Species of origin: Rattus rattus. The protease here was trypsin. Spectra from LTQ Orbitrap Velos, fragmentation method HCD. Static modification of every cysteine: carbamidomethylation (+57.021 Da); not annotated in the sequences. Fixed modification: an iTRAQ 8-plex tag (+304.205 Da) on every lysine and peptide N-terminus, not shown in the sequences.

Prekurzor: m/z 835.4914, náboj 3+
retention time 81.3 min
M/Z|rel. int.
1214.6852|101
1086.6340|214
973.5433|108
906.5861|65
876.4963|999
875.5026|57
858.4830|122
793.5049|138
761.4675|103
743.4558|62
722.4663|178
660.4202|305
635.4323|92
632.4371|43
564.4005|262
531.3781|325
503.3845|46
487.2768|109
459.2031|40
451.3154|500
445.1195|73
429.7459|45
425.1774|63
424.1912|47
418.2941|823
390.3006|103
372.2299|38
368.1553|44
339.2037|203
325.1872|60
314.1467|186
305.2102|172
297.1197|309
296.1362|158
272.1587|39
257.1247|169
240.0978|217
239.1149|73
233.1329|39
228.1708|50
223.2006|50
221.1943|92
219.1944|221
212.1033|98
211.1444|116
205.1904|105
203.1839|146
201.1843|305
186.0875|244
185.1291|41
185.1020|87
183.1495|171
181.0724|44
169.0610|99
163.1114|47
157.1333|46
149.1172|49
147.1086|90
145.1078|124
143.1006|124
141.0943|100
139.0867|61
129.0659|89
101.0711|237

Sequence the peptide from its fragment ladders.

Precursor neutral mass is 2503.452 Da (m/z 835.4914, charge state 3+).

y ladder, read from the C-terminal end, beginning with water plus a proton (19.018):
y1 451.3154: +432.2976 = K(+304.21)
y2 564.4005: +113.0851 = L/I
y3 635.4323: +71.0318 = A
y4 722.4663: +87.0340 = S
y5 793.5049: +71.0386 = A
y6 906.5861: +113.0812 = L/I
MH+ - last y ion: 1597.87 = residues left unassigned

In the b series, reading runs from the N-terminus and begins at a proton (1.007):
b1 418.2941: +417.2868 = L/I with the terminal +304.21
b2 531.3781: +113.0840 = L/I
b3 660.4202: +129.0421 = E
b4 761.4675: +101.0473 = T
b5 876.4963: +115.0288 = D
b6 973.5433: +97.0470 = P
b7 1086.6340: +113.0907 = L/I
b8 1214.6852: +128.0512 = Q

b 1214.6852 plus y 906.5861 differs from the neutral mass plus two protons by 384.20 = residues left unassigned

These singly charged ions give only part of the sequence: LLETDPLQ{384.20}LASALK. L stands for leucine or isoleucine, which have the same mass.

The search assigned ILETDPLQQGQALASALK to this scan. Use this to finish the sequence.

QGQA weighs 384.176, for the gap of 384.20.
The whole peptide comes to 2503.447 Da, against 2503.452 measured.

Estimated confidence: 99%
Ion assignments: 101.0711 imm. Q, 157.1333 AL-CO internal, 183.1495 PL-CO internal, 185.1291 AL internal, 186.0875 QG internal, 211.1444 PL internal, 257.1247 QQ internal, 272.1587 LAS internal, 305.2102 whole tag, 314.1467 QQG internal, 339.2037 PLQ internal, 390.3006 a1, 418.2941 b1, 451.3154 y1, 459.2031 LETD internal, 503.3845 a2, 531.3781 b2, 564.4005 y2, 635.4323 y3, 660.4202 b3, 722.4663 y4, 743.4558 b4-H2O, 761.4675 b4, 793.5049 y5, 858.4830 b5-H2O, 876.4963 b5, 906.5861 y6, 973.5433 b6, 1086.6340 b7, 1214.6852 b8